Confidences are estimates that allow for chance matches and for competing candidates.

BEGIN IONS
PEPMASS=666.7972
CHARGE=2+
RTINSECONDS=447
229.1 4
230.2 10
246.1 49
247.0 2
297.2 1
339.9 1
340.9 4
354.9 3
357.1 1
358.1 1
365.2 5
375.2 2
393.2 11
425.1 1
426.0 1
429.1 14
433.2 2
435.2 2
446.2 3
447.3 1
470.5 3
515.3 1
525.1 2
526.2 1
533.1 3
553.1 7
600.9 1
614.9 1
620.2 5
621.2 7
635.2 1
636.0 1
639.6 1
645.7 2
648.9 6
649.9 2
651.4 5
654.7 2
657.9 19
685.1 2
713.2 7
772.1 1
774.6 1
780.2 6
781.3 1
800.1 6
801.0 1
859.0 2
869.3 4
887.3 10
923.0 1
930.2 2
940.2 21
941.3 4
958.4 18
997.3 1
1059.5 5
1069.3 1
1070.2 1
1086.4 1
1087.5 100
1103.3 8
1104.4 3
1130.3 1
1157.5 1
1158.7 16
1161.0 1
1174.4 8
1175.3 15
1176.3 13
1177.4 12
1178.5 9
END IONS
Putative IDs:
#1 (+229.16)-YC(+57.02)C(+57.02)SSAEAR, probability 99%
Mods: a TMT 6/10/11-plex tag on the N-terminus, carbamidomethylation on C2 and carbamidomethylation on C3
Mass error: -0.2 ppm
Cleavages seen: 8 of 8
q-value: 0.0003
Measured neutral mass: 1331.580 Da
Residues whose order the peaks leave open: none
Annotated peaks: 246.1 is y2; 446.2 is y4; 533.1 is y5; 620.2 is y6; 780.2 is y7; 940.2 is y8; 470.5 is y8++; 393.2 is b1; 553.1 is b2; 713.2 is b3; 800.1 is b4; 887.3 is b5; 958.4 is b6; 1087.5 is b7; 1158.7 is b8; 229.1 is y2-NH3; 429.1 is y4-NH3; 869.3 is b5-H2O; 365.2 is a1; 525.1 is a2; 685.1 is a3; 930.2 is a6; 1059.5 is a7; 657.9 is parent-H2O++; 447.3 is y4 isotope; 781.3 is y7 isotope; 801.0 is b4 isotope; 941.3 is y8 isotope

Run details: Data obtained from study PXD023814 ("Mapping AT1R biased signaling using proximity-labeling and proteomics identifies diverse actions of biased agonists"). In terms of species, the sample is from Homo sapiens. Recorded for this sample: material: cells (streptavidin-enriched proximity-labeled proteins); genotype: doxycycline-inducible AT1R-APEX overexpression; extract: biotin-streptavidin enrichment; method: TMT multiplexed labeling, Orbitrap. Proteins were proteolysed with trypsin. Fragmented using CID. Low-resolution MS/MS; allow 0.5 m/z on fragment masses.